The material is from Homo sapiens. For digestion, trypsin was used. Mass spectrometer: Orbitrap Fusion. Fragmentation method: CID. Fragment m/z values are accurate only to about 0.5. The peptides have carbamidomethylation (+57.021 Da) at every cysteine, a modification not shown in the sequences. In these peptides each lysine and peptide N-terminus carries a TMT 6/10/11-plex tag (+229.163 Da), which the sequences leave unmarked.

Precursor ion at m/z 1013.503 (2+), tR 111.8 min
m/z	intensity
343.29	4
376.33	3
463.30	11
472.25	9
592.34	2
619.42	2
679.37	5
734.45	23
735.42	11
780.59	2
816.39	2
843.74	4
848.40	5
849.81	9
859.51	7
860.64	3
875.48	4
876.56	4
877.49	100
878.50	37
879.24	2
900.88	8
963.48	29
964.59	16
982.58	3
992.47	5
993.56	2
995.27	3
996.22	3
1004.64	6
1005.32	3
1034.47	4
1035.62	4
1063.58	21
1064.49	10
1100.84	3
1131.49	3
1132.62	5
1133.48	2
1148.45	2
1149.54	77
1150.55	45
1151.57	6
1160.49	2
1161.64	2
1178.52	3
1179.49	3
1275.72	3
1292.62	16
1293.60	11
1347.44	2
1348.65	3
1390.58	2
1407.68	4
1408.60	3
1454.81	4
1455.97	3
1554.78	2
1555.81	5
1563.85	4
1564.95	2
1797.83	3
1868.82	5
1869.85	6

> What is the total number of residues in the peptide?
14 amino acid residues.

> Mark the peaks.
343.29: b1 | 376.33: y1 | 463.30: y2 | 472.25: b2 | 592.34: y3 | 619.42: b3 | 679.37: y4 | 734.45: b4 | 735.42: b4 M+1 | 848.40: b5 | 859.51: y6-18 | 860.64: y6-18 M+1 | 877.49: y6 | 878.50: y6 M+1 | 963.48: b6 | 964.59: b6 M+1 | 992.47: y7 | 993.56: y7 M+1 | 1004.64: precursor-18^2 | 1034.47: b7 | 1063.58: y8 | 1064.49: y8 M+1 | 1131.49: b8-18 | 1132.62: b8-17 | 1133.48: b8-17 M+1 | 1149.54: b8 | 1150.55: b8 M+1 | 1160.49: y9-18 | 1161.64: y9-17 | 1178.52: y9 | 1292.62: y10 | 1293.60: y10 M+1 | 1390.58: y11-17 | 1407.68: y11 | 1408.60: y11 M+1 | 1554.78: y12 | 1563.85: b12 | 1564.95: b12 M+1

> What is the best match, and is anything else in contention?
IEFDNDADPTSESK - 0.99